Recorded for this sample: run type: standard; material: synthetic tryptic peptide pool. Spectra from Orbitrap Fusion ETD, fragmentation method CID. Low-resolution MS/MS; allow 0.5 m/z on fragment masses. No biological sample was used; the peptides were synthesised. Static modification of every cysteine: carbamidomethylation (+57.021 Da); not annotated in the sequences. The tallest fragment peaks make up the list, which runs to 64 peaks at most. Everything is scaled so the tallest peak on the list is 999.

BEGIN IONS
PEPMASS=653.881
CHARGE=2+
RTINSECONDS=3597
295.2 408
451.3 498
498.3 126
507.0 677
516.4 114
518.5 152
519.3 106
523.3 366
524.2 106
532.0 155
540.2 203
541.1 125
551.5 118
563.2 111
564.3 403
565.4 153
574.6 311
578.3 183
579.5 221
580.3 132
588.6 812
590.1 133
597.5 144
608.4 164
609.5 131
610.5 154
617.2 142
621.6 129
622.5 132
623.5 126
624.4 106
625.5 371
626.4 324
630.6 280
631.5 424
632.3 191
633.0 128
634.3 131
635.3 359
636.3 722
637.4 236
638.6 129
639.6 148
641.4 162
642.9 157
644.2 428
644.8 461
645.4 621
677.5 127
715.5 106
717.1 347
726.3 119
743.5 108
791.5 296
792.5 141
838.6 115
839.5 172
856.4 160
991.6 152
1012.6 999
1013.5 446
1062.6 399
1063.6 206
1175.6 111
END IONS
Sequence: IMASLNLLRYL - 99%
Mods: none
Calculated mass: 1305.7479 Da
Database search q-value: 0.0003
Precursor neutral mass: 1305.747 Da
Specificity: one end was not made by the enzyme
Residues the ladder does not order: S4-L5
Peak assignments:
* 1012.6 = b9
* 588.6 = b10++ or y10-H2O++
* 507.0 = b9++
* 451.3 = y3
* 644.8 = precursor-H2O++
* 1013.5 = b9 isotope
* 295.2 = y2
* 564.3 = y4
* 1062.6 = y9
* 791.5 = y6
* 1063.6 = y9 isotope
* 839.5 = b8-NH3
* 856.4 = b8
* 532.0 = y9++
* 565.4 = y4 isotope
* 991.6 = y8
* 597.5 = y10++
* 792.5 = y6 isotope
* 677.5 = y5
* 726.3 = b7-NH3
* 838.6 = b8-H2O
* 516.4 = b5
* 1175.6 = b10
* 743.5 = b7